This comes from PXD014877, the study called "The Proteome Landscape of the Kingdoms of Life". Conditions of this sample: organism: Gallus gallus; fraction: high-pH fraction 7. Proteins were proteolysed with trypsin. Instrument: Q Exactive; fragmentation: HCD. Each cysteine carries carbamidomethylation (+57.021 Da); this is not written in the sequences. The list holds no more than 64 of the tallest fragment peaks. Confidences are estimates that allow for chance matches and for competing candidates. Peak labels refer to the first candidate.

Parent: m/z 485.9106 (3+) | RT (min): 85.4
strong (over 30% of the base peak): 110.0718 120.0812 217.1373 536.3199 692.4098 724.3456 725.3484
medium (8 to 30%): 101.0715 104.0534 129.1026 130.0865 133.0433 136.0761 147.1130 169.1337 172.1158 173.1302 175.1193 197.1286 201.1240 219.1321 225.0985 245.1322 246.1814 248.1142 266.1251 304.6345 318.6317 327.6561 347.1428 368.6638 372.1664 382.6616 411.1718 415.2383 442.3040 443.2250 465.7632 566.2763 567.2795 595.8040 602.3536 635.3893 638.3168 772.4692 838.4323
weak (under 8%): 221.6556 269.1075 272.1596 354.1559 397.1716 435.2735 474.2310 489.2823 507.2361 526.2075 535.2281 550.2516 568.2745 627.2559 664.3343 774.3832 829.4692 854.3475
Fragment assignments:
175.12: y1+ +R
435.27: y3+ +FI
536.32: y4+ +T
635.39: y5+ +V
692.41: y6+ +G
829.47: y7+ +H
415.24: y7++
465.76: y8++ +T
595.80: y10++ +ME
664.33: y11++ +H
443.23: y11+++
266.13: b3+ +GAH
526.21: b5+ +ME
627.26: b6+ +T
382.66: b7++ +H
411.17: b8++ +G
248.11: b3-H2O+
101.07: a2+
173.13: int(VT-CO)
201.12: int(VT)
269.11: int(HM)
104.05: M immonium
110.07: H immonium
120.08: F immonium
Shortlist:
1. GAHMETHGVTFIR: confident
Mass error: +0.8 ppm; Matched intensity: 47%; Backbone bonds with an ion: 9 of 12; From protein: thioredoxin-disulfide reductase (NADPH) (TXNRD3, A0A8V0ZNY0); Protein positions: 402-414; Organism: Gallus gallus; Neutral mass: 1454.710 Da; Termini: one end was not made by the enzyme; Residues whose order the peaks leave open: G1-A2, M4-E5, F11-I12